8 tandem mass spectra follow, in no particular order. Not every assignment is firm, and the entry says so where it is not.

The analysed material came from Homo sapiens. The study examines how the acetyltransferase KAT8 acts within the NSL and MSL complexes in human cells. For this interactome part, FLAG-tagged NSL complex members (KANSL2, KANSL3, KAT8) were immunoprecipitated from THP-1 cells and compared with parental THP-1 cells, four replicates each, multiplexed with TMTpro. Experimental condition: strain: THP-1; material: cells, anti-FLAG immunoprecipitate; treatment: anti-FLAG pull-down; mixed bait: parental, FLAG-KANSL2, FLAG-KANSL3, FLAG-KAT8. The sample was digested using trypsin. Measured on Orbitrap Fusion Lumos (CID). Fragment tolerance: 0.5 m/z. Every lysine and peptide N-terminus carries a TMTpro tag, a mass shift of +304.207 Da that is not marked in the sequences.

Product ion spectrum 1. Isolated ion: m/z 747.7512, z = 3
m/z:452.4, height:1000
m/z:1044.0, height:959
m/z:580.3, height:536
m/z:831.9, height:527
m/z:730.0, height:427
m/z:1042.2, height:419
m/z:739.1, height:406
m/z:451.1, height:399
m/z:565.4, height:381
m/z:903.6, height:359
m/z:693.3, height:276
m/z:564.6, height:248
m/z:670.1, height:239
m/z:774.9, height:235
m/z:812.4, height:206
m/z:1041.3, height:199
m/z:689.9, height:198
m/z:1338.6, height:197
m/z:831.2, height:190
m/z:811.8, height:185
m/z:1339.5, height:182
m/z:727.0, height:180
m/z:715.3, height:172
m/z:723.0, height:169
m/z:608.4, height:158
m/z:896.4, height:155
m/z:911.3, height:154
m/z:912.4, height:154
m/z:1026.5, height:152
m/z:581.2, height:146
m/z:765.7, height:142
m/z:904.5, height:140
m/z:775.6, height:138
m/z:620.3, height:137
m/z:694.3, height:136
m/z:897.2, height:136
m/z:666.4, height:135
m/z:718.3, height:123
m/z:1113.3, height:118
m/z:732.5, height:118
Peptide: S(+79.97)LNLVDSPQPLLEK (50%) / SLNLVDS(+79.97)PQPLLEK (25%)
Same sequence; the site is what is uncertain.
Fragment assignments (first sequence): y1 (451.1); y5^2+ (452.4); y7^2+ (564.6); y2 (580.3); y2 M+1 (581.2); y8^2+ (608.4); b9^2+ (670.1); y3 (693.3); y3 M+1 (694.3); b10^2+ (718.3); b11^2+ (774.9); b4 (812.4); b12^2+ (831.9); b13^2+ (896.4); y5 (903.6); y5 M+1 (904.5); b5 (911.3); b6 (1026.5); b7 (1113.3); b9 (1338.6); b9 M+1 (1339.5)

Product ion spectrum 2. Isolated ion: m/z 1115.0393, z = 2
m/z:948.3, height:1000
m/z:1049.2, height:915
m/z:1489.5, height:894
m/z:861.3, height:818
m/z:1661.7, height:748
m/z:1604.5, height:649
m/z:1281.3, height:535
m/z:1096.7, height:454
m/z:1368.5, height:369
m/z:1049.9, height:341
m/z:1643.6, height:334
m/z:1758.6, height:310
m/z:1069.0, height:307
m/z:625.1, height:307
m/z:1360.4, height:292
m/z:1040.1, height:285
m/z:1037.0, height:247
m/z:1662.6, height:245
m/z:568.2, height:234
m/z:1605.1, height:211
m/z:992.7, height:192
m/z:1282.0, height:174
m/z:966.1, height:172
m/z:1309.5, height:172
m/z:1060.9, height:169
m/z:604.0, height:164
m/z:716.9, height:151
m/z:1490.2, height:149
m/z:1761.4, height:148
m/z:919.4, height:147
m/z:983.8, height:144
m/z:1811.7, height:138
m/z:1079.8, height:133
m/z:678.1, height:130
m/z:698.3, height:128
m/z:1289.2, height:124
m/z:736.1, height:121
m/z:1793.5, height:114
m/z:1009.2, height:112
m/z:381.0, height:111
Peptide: IGEEQSPEDAEDGPPELL (99%)
Explained intensity: 59%
Order taken from the database: G2-E3, E4-Q5, P7-D9, P15-L18
Fragment assignments: y5 (568.2); b3 (604.0); y6 (625.1); b5 (861.3); b6 (948.3); y12 (1281.3); b9 (1289.2); b10 (1360.4); y13 (1368.5); b11 (1489.5); b12 (1604.5); b13-H2O (1643.6); b13 (1661.7); b13 M+1 (1662.6); b14 (1758.6); y17-H2O (1793.5); y17 (1811.7)

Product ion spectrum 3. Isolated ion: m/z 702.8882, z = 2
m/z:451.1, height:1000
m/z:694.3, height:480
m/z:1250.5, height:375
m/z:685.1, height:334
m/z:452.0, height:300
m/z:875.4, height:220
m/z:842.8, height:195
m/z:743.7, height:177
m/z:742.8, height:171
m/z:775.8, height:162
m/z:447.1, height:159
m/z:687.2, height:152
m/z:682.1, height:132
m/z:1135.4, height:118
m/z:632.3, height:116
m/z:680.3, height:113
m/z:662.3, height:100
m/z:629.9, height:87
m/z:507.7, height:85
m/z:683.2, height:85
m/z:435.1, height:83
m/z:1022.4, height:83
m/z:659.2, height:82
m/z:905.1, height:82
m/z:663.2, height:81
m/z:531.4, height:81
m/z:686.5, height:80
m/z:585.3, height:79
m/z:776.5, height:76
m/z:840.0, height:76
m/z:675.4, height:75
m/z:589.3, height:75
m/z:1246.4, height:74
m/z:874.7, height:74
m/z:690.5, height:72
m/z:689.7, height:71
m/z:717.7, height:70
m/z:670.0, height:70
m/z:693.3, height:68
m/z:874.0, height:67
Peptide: ELDLVFLDH (25%)
Fragment assignments: y4 (531.4); b3 (662.3); parent-H2O^2+ (694.3); y6 (743.7); b4 (775.8); b5 (874.7)

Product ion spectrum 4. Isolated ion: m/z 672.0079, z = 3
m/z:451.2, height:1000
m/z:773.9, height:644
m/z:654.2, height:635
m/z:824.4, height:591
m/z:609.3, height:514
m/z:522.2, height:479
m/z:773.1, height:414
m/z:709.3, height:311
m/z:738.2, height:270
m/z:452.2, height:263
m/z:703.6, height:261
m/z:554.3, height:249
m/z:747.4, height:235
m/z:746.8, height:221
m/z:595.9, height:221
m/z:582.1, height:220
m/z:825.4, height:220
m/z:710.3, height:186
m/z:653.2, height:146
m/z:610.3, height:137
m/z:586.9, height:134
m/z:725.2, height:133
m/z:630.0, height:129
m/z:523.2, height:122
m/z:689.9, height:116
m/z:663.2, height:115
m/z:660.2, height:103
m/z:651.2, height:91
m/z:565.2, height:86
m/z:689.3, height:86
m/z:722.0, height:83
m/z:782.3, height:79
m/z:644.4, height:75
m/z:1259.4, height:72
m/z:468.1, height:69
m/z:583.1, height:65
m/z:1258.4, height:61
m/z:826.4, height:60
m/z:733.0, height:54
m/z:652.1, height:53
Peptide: YQIDPDAC(+47.98)FSAK (90%)
Explained intensity: 68%
Order taken from the database: Q2-I3, P5-A7
Fragment assignments: y1 (451.2); y1 M+1 (452.2); b1 (468.1); y2 (522.2); y2 M+1 (523.2); b7^2+ (554.3); y8-H2O^2+ (586.9); y8^2+ (595.9); y3 (609.3); y3 M+1 (610.3); b8^2+ (630.0); y9-H2O^2+ (644.4); y9^2+ (653.2); b9^2+ (703.6); b3 (709.3); b3 M+1 (710.3); b10^2+ (746.8); y11^2+ (773.9); b11^2+ (782.3); b4 (824.4); b4 M+1 (825.4); b8 (1258.4)

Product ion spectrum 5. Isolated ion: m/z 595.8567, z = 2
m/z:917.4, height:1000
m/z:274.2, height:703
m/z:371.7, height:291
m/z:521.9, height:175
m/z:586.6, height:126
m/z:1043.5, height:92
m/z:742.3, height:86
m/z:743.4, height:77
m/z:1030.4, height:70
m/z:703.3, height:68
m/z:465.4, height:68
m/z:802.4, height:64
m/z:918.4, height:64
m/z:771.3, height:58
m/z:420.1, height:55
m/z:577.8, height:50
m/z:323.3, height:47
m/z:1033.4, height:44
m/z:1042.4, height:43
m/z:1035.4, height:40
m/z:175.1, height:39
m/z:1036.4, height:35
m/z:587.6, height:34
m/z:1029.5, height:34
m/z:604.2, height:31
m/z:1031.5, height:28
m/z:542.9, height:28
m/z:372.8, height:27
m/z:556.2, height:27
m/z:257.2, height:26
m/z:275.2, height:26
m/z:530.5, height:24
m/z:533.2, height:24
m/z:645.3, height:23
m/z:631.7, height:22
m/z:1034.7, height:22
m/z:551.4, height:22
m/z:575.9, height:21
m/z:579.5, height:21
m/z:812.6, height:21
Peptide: DLAVVDVR (99%)
Explained intensity: 59%
Order taken from the database: none
Fragment assignments: y1 (175.1); y2 (274.2); b1 (420.1); b2 (533.2); parent-H2O^2+ (586.6); b3 (604.2); b4 (703.3); y7 (771.3); b5 (802.4); b6 (917.4); b6 M+1 (918.4)

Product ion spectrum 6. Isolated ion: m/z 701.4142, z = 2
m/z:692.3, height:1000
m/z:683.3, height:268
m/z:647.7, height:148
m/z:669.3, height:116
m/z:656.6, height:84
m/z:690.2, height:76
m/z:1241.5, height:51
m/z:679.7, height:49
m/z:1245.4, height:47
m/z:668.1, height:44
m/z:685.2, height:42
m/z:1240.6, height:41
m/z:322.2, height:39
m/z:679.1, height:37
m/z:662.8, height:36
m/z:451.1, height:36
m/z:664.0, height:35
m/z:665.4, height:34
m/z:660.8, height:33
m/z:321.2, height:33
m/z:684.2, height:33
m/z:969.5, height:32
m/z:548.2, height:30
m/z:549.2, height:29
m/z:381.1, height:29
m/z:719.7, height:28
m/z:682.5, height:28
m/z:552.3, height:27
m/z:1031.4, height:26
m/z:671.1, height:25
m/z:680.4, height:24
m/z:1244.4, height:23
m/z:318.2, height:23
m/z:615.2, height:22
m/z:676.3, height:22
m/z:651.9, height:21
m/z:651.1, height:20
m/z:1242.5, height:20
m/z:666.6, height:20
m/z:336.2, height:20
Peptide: no reliable match

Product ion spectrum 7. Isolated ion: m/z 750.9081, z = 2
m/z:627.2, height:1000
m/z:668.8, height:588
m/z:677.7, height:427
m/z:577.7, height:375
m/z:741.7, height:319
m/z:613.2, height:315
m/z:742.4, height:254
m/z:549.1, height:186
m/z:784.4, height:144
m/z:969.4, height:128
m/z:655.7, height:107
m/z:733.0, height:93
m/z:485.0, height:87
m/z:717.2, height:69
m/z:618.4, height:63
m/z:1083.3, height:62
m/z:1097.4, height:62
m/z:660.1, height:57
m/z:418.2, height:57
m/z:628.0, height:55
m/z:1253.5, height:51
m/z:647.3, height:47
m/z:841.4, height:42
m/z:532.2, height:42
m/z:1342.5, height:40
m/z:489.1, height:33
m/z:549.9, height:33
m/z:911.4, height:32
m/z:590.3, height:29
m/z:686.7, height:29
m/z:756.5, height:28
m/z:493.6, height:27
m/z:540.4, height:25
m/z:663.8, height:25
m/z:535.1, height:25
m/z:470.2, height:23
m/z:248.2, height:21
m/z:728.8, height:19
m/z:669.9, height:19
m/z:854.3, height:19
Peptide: IATGHGQQGVTQ (99%)
Explained intensity: 77%
Order taken from the database: none
Fragment assignments: y2 (248.2); b1 (418.2); b7^2+ (485.0); b2 (489.1); y5 (532.2); b8^2+ (549.1); b9^2+ (577.7); b3 (590.3); b10^2+ (627.2); b4 (647.3); y6 (660.1); b11-H2O^2+ (668.8); b11^2+ (677.7); y7 (717.2); parent-H2O^2+ (741.7); a5 (756.5); b5 (784.4); b6 (841.4); y8 (854.3); y9 (911.4); b7 (969.4); y11 (1083.3); b8 (1097.4); b10 (1253.5)

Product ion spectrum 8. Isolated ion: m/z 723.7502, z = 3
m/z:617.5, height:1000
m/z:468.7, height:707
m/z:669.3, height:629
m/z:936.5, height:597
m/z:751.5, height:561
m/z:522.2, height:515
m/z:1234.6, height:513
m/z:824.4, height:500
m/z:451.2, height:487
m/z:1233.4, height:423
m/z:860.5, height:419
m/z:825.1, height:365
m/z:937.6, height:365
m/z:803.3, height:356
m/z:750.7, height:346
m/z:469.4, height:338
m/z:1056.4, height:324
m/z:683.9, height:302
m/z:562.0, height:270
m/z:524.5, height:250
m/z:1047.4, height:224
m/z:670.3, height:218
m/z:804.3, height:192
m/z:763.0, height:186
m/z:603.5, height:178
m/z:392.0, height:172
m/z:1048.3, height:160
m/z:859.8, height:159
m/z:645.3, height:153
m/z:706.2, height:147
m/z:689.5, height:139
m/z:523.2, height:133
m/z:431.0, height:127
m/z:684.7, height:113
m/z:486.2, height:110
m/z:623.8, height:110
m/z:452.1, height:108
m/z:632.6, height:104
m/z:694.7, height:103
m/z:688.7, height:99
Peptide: GVNVEPFWPGLFAK (99%)
Explained intensity: 66%
Order taken from the database: G1-E5, P6-F7, P9-G10
Fragment assignments: y1 (451.2); y1 M+1 (452.1); y6^2+ (468.7); y2 (522.2); y2 M+1 (523.2); b7^2+ (524.5); y7^2+ (562.0); b8^2+ (617.5); y3 (669.3); y3 M+1 (670.3); y9^2+ (683.9); b10^2+ (694.7); b11^2+ (750.7); b5 (803.3); b5 M+1 (804.3); b12^2+ (824.4); b13^2+ (859.8); y6 (936.5); y6 M+1 (937.6); b7 (1047.4); b7 M+1 (1048.3); b8 (1233.4)